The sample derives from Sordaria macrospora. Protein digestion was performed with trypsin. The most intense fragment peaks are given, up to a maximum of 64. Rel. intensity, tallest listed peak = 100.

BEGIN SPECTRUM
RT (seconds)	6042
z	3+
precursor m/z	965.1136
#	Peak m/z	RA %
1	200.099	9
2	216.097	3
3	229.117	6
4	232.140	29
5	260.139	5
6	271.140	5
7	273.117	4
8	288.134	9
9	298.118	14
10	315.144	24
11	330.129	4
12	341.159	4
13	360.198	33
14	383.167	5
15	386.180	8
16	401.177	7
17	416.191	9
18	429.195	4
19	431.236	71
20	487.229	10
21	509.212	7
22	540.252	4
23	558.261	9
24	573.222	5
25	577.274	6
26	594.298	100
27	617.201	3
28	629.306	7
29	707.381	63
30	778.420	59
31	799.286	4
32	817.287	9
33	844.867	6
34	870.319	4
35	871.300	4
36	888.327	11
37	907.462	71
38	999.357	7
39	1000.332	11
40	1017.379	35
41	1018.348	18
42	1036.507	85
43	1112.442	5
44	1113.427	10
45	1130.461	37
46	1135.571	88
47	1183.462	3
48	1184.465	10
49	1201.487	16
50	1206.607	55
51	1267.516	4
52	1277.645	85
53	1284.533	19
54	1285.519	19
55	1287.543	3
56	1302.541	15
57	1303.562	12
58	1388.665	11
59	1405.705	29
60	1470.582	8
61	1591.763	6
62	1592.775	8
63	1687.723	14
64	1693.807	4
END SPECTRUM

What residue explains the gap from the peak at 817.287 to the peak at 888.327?
Spacing 71.040 -> alanine (A), residue mass 71.037.

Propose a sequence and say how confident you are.
NASQGDDEAEIATWQAAVEEALYAQGR
P(correct): 99%

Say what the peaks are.
216.10 (internal SQ); 229.12 (internal VE); 232.14 (y2); 260.14 (internal TW-CO); 271.14 (internal QAA); 273.12 (b3); 288.13 (internal TW); 315.14 (internal WQ); 330.13 (internal EAE); 360.20 (y3); 383.17 (b4-H2O); 386.18 (internal WQA); 401.18 (b4); 416.19 (internal TWQ); 429.20 (internal AVEE); 431.24 (y4); 487.23 (internal ATWQ); 573.22 (b6); 577.27 (y5-NH3); 594.30 (y5); 707.38 (y6); 778.42 (y7); 799.29 (b8-H2O); 817.29 (b8); 870.32 (b9-H2O); 871.30 (b9-NH3); 888.33 (b9); 907.46 (y8); 999.36 (b10-H2O); 1017.38 (b10); 1036.51 (y9); 1112.44 (b11-H2O); 1113.43 (b11-NH3); 1130.46 (b11); 1135.57 (y10); 1184.47 (b12-NH3); 1201.49 (b12); 1206.61 (y11); 1277.65 (y12); 1284.53 (b13-H2O); 1285.52 (b13-NH3); 1302.54 (b13); 1388.67 (y13-NH3); 1405.71 (y13); 1687.72 (b16)

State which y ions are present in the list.
y2, y3, y4, y5, y6, y7, y8, y9, y10, y11, y12 and y13.

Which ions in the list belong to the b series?
b3, b4, b6, b8, b9, b10, b11, b12, b13 and b16.

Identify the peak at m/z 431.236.
The ion y4 gives the peak at m/z 431.236; it corresponds to the last 4 residues (AQGR), charge 1+.